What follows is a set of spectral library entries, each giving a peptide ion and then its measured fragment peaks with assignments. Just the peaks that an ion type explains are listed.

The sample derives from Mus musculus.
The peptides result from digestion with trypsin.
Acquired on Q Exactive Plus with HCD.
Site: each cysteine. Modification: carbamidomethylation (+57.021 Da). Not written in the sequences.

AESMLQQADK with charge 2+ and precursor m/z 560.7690
(84.04 21)[imm. E-H2O]  (84.08 24)[imm. K-NH3]  (86.10 46)[imm. L/I]  (101.07 11)[imm. Q]  (102.06 40)[imm. E]  (104.05 13)[imm. M]  (129.10 28)[y1-H2O]  (130.09 14)[y1-NH3]  (147.11 22)[y1]  (173.09 100)[a2]
(191.08 14)[int SM-CO]  (201.09 96)[b2]  (219.08 12)[int SM]  (242.15 13)[int LQ]  (257.12 6)[int QQ]  (262.14 12)[y2]  (270.11 19)[b3-H2O]  (288.12 23)[b3]  (333.18 17)[y3]  (417.21 10)[y7 2+]
(444.21 11)[y4-NH3]  (461.23 22)[y4]  (571.28 9)[y5-H2O]  (572.27 21)[y5-NH3]  (589.29 25)[y5]  (702.38 56)[y6]  (833.42 22)[y7]  (920.45 70)[y8]
ID confidence: 0.99

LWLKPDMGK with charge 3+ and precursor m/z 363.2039
(84.08 29)[imm. K-NH3]  (86.10 99)[imm. L/I]  (129.10 100)[y1-H2O]  (130.09 6)[y1-NH3]  (147.11 7)[y1]  (159.09 31)[imm. W]  (186.12 3)[y2-H2O]  (204.13 12)[y2]  (213.09 10)[int PD]  (242.19 6)[int LK]
(272.17 31)[a2]  (274.13 5)[y5 2+]  (300.17 9)[b2]  (335.17 28)[y3]  (338.18 3)[y6 2+]  (341.18 3)[int KPD]  (344.13 7)[int PDM]  (401.15 4)[int PDMG]  (450.20 7)[y4]  (487.76 5)[y8 2+]
(529.24 7)[y5-H2O]  (547.25 68)[y5]  (675.35 18)[y6]  (788.43 9)[y7]
ID confidence: 0.99

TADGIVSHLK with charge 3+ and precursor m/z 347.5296
(74.06 23)[y1 2+]  (84.08 28)[imm. K-NH3]  (86.10 100)[imm. L/I]  (88.04 4)[imm. D]  (110.07 18)[imm. H]  (129.10 39)[y1-H2O]  (130.09 9)[y1-NH3]  (145.10 27)[a2]  (147.11 15)[y1]  (173.09 8)[b2]
(242.19 3)[y2-H2O]  (244.09 3)[int ADG]  (260.20 6)[y2]  (324.17 7)[int VSH]  (338.18 10)[int SHL]  (397.26 4)[y3]  (437.25 5)[int IVSH]  (484.29 12)[y4]  (583.35 19)[y5]
ID confidence: 0.99